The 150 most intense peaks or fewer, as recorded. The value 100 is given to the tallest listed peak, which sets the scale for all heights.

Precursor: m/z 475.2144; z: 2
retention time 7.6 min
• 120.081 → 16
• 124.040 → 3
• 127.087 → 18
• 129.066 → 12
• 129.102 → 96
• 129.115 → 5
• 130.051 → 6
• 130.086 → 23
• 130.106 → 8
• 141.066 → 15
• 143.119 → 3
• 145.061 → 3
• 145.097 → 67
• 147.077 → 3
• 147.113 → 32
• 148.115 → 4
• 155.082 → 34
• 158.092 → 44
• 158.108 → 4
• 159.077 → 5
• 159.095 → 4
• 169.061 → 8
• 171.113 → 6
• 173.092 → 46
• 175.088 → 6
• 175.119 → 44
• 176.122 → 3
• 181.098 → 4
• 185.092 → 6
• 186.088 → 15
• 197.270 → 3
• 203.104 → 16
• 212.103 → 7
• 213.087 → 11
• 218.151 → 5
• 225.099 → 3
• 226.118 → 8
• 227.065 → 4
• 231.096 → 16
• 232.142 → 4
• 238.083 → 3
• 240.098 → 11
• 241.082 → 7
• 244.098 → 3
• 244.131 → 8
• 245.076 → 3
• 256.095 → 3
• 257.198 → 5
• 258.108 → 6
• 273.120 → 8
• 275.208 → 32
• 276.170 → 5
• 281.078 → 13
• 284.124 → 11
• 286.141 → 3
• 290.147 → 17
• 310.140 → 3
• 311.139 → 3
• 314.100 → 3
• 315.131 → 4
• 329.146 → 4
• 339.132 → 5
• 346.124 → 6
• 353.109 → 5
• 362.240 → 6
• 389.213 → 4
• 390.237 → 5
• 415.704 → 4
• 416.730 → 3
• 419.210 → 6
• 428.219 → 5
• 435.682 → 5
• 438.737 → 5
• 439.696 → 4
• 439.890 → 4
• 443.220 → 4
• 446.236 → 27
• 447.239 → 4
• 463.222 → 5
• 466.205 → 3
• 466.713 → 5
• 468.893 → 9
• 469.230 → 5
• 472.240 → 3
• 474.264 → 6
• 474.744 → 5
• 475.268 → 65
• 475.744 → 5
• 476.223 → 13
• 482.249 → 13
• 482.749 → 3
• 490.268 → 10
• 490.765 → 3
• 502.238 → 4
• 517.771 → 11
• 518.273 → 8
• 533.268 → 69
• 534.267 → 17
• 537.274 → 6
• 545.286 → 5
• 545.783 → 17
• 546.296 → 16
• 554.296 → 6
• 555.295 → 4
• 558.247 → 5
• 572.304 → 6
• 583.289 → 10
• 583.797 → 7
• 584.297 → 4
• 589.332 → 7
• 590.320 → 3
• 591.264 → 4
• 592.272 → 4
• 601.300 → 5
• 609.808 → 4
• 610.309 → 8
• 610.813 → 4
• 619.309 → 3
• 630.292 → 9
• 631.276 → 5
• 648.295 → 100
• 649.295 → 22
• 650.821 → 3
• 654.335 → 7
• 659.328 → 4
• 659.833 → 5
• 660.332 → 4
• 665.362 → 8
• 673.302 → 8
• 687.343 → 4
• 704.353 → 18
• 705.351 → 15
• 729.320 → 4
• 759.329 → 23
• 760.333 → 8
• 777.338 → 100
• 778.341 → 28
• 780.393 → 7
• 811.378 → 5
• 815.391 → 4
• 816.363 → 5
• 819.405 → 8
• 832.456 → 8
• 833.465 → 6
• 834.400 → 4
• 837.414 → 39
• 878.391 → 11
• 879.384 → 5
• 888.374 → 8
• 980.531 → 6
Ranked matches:
* ATEDSGVDR	99%
Calculated mass: 948.4149 Da
Precursor mass error: -0.6 ppm
Neutral mass: 948.414 Da
Explained peaks: 129.115: imm R | 145.061: internal SG | 145.097: a_2 | 155.082: b_2-H2O | 158.092: y_1-NH3 | 159.095: y_1-NH3 13C | 173.092: b_2 | 175.119: y_1 | 176.122: y_1 13C | 203.104: internal TE-CO | 213.087: internal TE-H2O | 226.118: internal SGV-H2O | 227.065: internal ED-H2O | 231.096: internal TE | 244.131: internal SGV | 245.076: internal ED | 273.120: y_2-NH3 | 284.124: b_3-H2O | 290.147: y_2 | 346.124: internal TED | 389.213: y_3 | 439.696: y_8^2 | 446.236: y_4 | 447.239: y_4 13C | 466.205: precursor-H2O^2 | 533.268: y_5 | 534.267: y_5 13C | 648.295: y_6 | 649.295: y_6 13C | 759.329: y_7-H2O | 760.333: y_7-H2O 13C | 777.338: y_7 | 778.341: y_7 13C | 878.391: y_8

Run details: The peptides come from proteins digested with trypsin. Fragmentation | HCD.